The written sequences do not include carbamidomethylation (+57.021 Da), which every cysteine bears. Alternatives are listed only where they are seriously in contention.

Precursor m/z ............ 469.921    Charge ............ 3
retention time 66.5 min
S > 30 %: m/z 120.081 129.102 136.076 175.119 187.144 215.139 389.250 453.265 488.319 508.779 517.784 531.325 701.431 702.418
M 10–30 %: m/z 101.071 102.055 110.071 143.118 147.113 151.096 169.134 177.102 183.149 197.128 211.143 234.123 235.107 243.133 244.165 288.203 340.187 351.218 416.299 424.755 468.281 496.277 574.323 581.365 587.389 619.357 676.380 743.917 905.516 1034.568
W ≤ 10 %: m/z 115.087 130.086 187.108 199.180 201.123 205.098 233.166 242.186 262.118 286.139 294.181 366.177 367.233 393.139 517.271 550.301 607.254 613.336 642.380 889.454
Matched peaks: 175.119 (y1) | 288.203 (y2) | 389.250 (y3) | 488.319 (y4) | 587.389 (y5) | 702.418 (y6) | 215.139 (b2) | 197.128 (b2-18) | 187.144 (a2) | 393.139 (YDN internal) | 136.076 (imm. Y)
Call: TLYDNVDVVTIR (confident)
Share of listed intensity explained: 28%
Bonds covered: 7 of 11
From protein: Isocitrate dehydrogenase [NAD] subunit, mitochondrial (100115212, A0A7M7Q8T7)
Location: 144-155
Protein's organism: Nasonia vitripennis

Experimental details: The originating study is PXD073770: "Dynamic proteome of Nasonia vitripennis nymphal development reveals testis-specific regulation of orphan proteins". Sample source (organism): Nasonia vitripennis. Enzyme used for proteolysis: trypsin. These spectra were measured on Q Exactive HF.